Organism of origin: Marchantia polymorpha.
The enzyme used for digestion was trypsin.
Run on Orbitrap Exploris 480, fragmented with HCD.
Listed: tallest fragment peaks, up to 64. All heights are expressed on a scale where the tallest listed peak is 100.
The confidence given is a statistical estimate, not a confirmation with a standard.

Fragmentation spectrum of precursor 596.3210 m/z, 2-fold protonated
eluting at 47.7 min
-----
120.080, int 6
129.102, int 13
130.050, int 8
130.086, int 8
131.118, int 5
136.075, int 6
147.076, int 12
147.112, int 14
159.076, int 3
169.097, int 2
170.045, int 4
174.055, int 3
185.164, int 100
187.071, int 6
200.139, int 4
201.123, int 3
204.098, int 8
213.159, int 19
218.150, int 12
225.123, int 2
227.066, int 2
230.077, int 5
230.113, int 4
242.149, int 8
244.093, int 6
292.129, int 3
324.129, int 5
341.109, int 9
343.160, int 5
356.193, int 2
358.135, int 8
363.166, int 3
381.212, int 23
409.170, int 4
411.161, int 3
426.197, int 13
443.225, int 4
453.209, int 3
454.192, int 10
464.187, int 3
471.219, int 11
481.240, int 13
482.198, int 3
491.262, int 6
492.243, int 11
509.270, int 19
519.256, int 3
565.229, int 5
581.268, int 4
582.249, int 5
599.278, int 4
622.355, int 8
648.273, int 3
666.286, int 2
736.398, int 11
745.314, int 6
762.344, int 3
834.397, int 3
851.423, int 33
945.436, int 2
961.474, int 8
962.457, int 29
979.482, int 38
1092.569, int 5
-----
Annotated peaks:
y1: 147.112
y2: 218.150
y3: 381.212
y4: 509.270
y5: 622.355
y6: 736.398
y7: 851.423
y8: 979.482
y9: 1092.569
b2: 213.159
y1-H2O: 129.102
y1-NH3: 130.086
y2-H2O: 200.139
y2-NH3: 201.123
y4-H2O: 491.262
y4-NH3: 492.243
y7-NH3: 834.397
y8-H2O: 961.474
y8-NH3: 962.457
y8-H2O²⁺: 481.240
a2: 185.164
int(DN): 230.077
int(IQ): 242.149
int(QD): 244.093
int(QY): 292.129
int(DNI): 343.160
int(NIQ): 356.193
int(QDN): 358.135
int(QYA): 363.166
int(IQDN): 471.219
int(NIQY): 519.256
Imm-Y: 136.075
Proposed peptide: VIQDNIQYAK (almost certain)
Theoretical neutral mass: 1190.6295 Da
Error: -1.8 ppm
Share of listed intensity explained: 74%
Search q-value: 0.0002
Precursor neutral mass: 1190.627 Da
Residues the ladder does not order: none